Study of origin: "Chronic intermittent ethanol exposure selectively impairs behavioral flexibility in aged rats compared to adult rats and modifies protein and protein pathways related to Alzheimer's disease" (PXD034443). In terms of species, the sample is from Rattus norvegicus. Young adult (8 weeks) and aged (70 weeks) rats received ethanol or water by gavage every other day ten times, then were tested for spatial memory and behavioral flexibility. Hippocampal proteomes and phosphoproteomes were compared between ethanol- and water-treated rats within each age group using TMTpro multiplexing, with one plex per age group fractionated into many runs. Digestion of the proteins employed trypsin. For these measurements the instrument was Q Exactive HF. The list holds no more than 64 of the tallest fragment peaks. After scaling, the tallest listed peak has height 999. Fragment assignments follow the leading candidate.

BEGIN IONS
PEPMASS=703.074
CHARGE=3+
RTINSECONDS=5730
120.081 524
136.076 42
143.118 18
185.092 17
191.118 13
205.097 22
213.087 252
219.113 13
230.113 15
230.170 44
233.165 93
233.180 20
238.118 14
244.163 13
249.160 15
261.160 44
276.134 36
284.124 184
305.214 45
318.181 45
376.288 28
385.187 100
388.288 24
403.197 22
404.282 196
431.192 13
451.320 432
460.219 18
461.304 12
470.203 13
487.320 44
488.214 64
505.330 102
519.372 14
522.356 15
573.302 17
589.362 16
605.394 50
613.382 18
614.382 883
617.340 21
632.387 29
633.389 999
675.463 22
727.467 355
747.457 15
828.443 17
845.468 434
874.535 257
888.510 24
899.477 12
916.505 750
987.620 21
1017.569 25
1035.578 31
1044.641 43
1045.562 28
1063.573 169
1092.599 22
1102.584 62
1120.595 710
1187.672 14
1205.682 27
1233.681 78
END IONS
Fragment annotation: 120.081 F immonium, 136.076 Y immonium, 185.092 PD-CO internal, 191.118 AF-CO internal, 205.097 FG internal, 213.087 PD internal, 219.113 AF internal, 230.113 TQ internal, 233.165 LF-CO internal, 261.160 LF internal, 276.134 AFG internal, 284.124 PDA internal, 305.214 whole tag, 318.181 FGL internal, 376.288 a1, 404.282 b1, 431.192 PDAF internal, 451.320 y1, 487.320 b2-H2O, 488.214 PDAFG internal, 505.330 b2, 605.394 a3, 614.382 y2, 633.389 b3, 727.467 y3, 828.443 b5-NH3, 845.468 b5, 874.535 y4, 888.510 a6, 899.477 b6-NH3, 916.505 b6, 987.620 y5, 1035.578 a7, 1044.641 y6, 1045.562 b7-H2O, 1063.573 b7, 1092.599 a8, 1102.584 b8-H2O, 1120.595 b8, 1205.682 a9, 1233.681 b9
Likeliest peptide: (+304.21)-VTQPDAFGLFLYK(+304.21)
Reliability: 0.99
PTMs: a TMTpro tag on the N-terminus and a TMTpro tag on K13; Chemical formula: C89[13C]14H157N17[15N]4O25; Calculated monoisotopic mass: 2106.2011 Da; Precursor neutral mass: 2106.200 Da